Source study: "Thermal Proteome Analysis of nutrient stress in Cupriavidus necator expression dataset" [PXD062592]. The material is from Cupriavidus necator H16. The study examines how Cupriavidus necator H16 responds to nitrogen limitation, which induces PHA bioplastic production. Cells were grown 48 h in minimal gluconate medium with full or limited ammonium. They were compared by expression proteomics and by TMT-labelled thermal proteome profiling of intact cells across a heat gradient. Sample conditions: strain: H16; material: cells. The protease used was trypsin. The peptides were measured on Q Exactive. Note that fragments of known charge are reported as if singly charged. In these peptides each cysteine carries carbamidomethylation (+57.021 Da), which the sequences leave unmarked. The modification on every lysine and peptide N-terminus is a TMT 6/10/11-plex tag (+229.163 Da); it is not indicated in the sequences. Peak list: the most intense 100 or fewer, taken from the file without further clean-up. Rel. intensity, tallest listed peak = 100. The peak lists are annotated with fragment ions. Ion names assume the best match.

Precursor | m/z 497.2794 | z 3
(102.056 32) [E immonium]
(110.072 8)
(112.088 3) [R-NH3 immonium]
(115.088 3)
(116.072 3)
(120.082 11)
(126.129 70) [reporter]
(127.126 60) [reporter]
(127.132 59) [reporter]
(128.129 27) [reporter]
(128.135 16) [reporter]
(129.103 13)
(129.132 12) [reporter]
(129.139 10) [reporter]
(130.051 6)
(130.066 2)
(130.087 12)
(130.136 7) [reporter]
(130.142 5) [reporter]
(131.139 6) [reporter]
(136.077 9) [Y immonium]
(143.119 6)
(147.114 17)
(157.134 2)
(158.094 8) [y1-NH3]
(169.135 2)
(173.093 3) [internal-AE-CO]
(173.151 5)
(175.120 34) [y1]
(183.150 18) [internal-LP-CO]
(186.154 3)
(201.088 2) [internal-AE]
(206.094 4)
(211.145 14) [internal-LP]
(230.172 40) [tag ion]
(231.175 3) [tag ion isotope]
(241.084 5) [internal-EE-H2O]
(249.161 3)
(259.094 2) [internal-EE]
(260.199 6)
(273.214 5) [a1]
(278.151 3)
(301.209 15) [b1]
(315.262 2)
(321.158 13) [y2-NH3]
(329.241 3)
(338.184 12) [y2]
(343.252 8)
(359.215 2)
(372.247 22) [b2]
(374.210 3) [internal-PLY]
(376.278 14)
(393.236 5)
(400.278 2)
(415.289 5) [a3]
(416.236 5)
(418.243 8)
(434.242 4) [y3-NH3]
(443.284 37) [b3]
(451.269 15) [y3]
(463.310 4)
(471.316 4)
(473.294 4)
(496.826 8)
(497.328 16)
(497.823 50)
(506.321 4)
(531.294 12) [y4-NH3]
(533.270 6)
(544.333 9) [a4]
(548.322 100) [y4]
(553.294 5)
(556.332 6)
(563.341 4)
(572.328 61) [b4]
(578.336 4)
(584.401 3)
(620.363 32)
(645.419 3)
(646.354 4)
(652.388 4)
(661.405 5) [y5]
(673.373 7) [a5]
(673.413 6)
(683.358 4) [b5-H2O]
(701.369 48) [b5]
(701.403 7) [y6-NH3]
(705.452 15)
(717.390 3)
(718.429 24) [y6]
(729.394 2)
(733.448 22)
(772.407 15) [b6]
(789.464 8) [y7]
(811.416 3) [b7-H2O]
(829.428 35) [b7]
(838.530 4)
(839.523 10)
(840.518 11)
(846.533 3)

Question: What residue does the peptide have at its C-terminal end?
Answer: Arginine (R)

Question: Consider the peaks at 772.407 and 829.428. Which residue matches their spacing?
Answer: Difference 57.021, in line with glycine (G) (residue mass 57.021).

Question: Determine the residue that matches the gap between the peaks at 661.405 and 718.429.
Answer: The residue mass of glycine (G) is 57.021, which matches the gap of 57.024.

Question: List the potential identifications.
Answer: AAAEEAGLPLYR
Estimated probability: 0.99

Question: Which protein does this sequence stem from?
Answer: Enolase (eno, Q0KCE2), residues 121 to 132.

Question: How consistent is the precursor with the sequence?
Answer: Compared with the calculated m/z (497.2786), the error amounts to +1.6 ppm.

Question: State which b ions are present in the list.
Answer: b1, b2, b3, b4, b5, b6 and b7.